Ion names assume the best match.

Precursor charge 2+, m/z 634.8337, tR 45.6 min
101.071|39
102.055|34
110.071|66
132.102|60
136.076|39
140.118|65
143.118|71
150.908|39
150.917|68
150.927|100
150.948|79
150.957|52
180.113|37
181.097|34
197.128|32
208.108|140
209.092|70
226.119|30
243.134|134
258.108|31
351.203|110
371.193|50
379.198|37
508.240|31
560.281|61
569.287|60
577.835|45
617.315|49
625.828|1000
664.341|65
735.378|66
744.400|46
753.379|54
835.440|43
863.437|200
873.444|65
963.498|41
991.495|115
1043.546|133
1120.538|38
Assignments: 132.102: y1, 744.400: y6, 873.444: y7, 1043.546: y9, 226.119: b2, 569.287: b10^2, 243.134: y2-H2O, 371.193: y3-H2O, 208.108: b2-H2O, 209.092: b2-NH3, 379.198: b4-NH3, 508.240: b5-NH3, 664.341: b6-NH3, 735.378: b7-NH3, 863.437: b8-NH3, 991.495: b9-NH3, 1120.538: b10-NH3, 560.281: b10-H2O^2, 101.071: a1, 625.828: precursor-H2O^2, 258.108: QE internal, 102.055: imm. E
Leading candidate: QPGLERAQQEL (90%)
Molecular formula: C53H89N17O19
Calculated mass: 1267.6521 Da
Share of listed intensity explained: 71%
Protein: Protein transport protein Sec16A (SEC16A, O15027)
Order taken from the database: Q1-P2, G3-L4, R6-E10

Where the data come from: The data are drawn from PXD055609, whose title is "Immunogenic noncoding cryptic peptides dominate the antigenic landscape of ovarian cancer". Organism(s): Homo sapiens. Sample details: clinical group: metastatic ovarian cancer; extract: HLA class I immunopeptidome. Keep in mind that nobody digested this sample with a protease before measuring it. The mass spectrometer used was Orbitrap Eclipse, with HCD as the fragmentation method.